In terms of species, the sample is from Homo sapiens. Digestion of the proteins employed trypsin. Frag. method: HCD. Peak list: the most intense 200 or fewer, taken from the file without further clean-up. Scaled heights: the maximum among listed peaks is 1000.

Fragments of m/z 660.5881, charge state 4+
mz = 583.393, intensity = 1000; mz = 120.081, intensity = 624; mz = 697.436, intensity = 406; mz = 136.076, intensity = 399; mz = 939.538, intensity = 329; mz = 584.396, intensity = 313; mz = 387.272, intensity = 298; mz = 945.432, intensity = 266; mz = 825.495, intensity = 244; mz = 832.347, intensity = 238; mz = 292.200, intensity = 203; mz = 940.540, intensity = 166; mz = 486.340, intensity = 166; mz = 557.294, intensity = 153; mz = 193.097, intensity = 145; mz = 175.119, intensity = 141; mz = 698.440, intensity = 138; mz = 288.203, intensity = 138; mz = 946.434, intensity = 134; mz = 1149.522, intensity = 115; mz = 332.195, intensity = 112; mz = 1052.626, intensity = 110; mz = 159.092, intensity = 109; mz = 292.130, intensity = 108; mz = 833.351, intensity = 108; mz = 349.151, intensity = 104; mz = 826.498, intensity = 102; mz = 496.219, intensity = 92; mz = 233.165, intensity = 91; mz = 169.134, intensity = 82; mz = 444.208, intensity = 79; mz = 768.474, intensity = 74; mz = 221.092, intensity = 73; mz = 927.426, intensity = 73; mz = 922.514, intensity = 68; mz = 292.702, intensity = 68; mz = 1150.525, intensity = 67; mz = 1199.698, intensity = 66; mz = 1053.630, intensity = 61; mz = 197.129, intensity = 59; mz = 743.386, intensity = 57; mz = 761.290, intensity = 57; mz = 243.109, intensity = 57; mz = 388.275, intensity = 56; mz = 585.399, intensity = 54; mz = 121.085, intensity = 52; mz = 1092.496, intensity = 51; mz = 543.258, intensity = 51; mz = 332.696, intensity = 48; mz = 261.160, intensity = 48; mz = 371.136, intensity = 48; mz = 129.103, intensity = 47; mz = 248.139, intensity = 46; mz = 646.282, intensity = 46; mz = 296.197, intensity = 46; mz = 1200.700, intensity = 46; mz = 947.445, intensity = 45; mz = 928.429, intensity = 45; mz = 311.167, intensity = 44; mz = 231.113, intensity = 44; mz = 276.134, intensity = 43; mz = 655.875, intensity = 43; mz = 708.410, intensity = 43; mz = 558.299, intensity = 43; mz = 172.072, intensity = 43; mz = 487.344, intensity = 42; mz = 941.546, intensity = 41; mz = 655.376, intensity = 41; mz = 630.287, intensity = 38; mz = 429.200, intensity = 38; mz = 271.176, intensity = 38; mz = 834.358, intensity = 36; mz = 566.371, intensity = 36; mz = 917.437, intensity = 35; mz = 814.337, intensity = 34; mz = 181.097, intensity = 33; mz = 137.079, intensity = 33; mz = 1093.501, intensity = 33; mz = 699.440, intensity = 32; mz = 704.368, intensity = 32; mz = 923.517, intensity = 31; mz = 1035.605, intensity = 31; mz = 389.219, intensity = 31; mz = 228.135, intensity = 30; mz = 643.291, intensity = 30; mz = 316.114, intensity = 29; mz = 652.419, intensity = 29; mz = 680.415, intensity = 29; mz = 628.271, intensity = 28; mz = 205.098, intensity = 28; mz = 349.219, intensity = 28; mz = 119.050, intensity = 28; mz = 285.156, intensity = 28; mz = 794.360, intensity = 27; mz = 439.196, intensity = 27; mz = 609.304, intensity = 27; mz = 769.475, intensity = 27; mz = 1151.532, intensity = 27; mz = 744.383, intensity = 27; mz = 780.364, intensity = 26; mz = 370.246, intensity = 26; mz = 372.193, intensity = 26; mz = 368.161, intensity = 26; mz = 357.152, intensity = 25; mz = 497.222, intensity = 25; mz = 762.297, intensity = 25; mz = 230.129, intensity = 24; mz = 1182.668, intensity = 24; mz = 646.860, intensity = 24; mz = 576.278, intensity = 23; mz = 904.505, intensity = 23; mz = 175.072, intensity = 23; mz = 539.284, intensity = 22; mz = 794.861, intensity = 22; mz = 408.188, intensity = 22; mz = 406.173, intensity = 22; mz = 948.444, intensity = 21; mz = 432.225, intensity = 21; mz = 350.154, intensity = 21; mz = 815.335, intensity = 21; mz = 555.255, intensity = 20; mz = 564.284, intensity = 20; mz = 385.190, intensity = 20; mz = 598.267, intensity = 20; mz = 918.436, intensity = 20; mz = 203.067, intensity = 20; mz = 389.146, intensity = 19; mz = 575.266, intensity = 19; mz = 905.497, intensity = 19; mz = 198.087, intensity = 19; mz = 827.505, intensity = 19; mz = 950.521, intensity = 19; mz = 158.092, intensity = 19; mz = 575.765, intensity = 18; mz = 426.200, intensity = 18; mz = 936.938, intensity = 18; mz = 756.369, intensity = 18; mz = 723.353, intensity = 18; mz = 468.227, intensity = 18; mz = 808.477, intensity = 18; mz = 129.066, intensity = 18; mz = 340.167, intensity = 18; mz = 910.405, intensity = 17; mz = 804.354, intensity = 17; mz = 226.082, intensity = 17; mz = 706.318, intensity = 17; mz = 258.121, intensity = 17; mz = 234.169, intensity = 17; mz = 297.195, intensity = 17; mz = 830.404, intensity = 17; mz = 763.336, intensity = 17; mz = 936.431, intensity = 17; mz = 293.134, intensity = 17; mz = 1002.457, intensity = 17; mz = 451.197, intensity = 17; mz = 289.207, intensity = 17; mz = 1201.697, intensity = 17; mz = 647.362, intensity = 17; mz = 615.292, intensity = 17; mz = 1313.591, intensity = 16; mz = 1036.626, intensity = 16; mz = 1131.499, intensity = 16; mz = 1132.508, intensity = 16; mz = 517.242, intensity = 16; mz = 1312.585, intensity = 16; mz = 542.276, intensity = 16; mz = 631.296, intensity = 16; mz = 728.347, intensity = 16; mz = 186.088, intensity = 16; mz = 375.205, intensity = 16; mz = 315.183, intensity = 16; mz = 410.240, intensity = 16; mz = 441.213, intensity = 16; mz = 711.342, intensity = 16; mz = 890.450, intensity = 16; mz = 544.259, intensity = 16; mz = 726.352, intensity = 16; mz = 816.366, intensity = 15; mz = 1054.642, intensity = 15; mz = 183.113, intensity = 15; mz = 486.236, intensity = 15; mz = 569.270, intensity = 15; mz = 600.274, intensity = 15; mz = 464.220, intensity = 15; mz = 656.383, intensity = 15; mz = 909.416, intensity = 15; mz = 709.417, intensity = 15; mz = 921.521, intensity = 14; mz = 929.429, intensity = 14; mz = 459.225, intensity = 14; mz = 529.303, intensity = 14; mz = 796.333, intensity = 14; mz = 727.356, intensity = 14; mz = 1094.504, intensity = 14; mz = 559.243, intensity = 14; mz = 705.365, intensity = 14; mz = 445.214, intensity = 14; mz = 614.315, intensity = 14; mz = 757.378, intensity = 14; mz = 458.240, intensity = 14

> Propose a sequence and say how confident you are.
DSWKEDALFGYQFLNGANPVVLR (99%)

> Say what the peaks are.
175.119 (y1), 288.203 (y2), 387.272 (y3), 486.340 (y4), 583.393 (y5), 292.200 (y5(2+)), 697.436 (y6), 349.219 (y6(2+)), 768.474 (y7), 825.495 (y8), 939.538 (y9), 1052.626 (y10), 1199.698 (y11), 904.505 (y16(2+)), 203.067 (b2), 389.146 (b3), 517.242 (b4), 646.282 (b5), 832.347 (b7), 945.432 (b8), 1092.496 (b9), 1149.522 (b10), 575.266 (b10(2+)), 1312.585 (b11), 794.360 (b13(2+)), 936.431 (b16(2+)), 158.092 (y1-NH3), 271.176 (y2-NH3), 370.246 (y3-NH3), 566.371 (y5-NH3), 680.415 (y6-NH3), 922.514 (y9-NH3), 1035.605 (y10-NH3), 1182.668 (y11-NH3), 371.136 (b3-H2O), 628.271 (b5-H2O), 814.337 (b7-H2O), 927.426 (b8-H2O), 175.072 (a2), 804.354 (a7), 917.437 (a8), 129.066 (int(GA)), 169.134 (int(PV-CO)), 172.072 (int(NG)), 186.088 (int(AN)), 193.097 (int(GY-CO)), 197.129 (int(PV)), 205.098 (int(FG)), 221.092 (int(GY)), 228.135 (int(LN)), 233.165 (int(LF-CO)), 243.109 (int(NGA)), 248.139 (int(QF-CO)), 261.160 (int(LF)), 276.134 (int(QF)), 285.156 (int(LNG)), 292.130 (int(YQ)), 296.197 (int(PVV)), 315.183 (int(WK)), 316.114 (int(EDA)), 332.195 (int(ALF)), 349.151 (int(GYQ)), 357.152 (int(NGAN)), 368.161 (int(FGY)), 375.205 (int(FLN)), 389.219 (int(QFL)), 410.240 (int(NPVV)), 429.200 (int(EDAL)), 432.225 (int(FLNG)), 439.196 (int(YQF)), 444.208 (int(KEDA)), 496.219 (int(FGYQ)), 120.081 (imm(F)), 136.076 (imm(Y)), 159.092 (imm(W)), 121.085 (imm(F) 13C), 137.079 (imm(Y) 13C), 234.169 (int(LF-CO) 13C), 289.207 (y2 13C), 292.702 (y5(2+) 13C), 293.134 (int(YQ) 13C), 350.154 (int(GYQ) 13C), 388.275 (y3 13C), 445.214 (int(KEDA) 13C), 487.344 (y4 13C), 497.222 (int(FGYQ) 13C), 575.765 (b10(2+) 13C), 584.396 (y5 13C), 585.399 (y5 13C2), 698.440 (y6 13C), 699.440 (y6 13C2), 769.475 (y7 13C), 794.861 (b13(2+) 13C), 815.335 (b7-H2O 13C), 826.498 (y8 13C), 827.505 (y8 13C2), 833.351 (b7 13C), 834.358 (b7 13C2), 918.436 (a8 13C), 923.517 (y9-NH3 13C), 928.429 (b8-H2O 13C), 929.429 (b8-H2O 13C2), 936.938 (b16(2+) 13C), 940.540 (y9 13C), 941.546 (y9 13C2), 946.434 (b8 13C), 947.445 (b8 13C2), 948.444 (b8 13C3), 1053.630 (y10 13C), 1054.642 (y10 13C2), 1093.501 (b9 13C), 1094.504 (b9 13C2), 1150.525 (b10 13C), 1151.532 (b10 13C2), 1200.700 (y11 13C), 1201.697 (y11 13C2), 1313.591 (b11 13C)

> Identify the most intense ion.
The ion y5 gives the peak at m/z 583.393; it corresponds to the last 5 residues (PVVLR), charge 1+.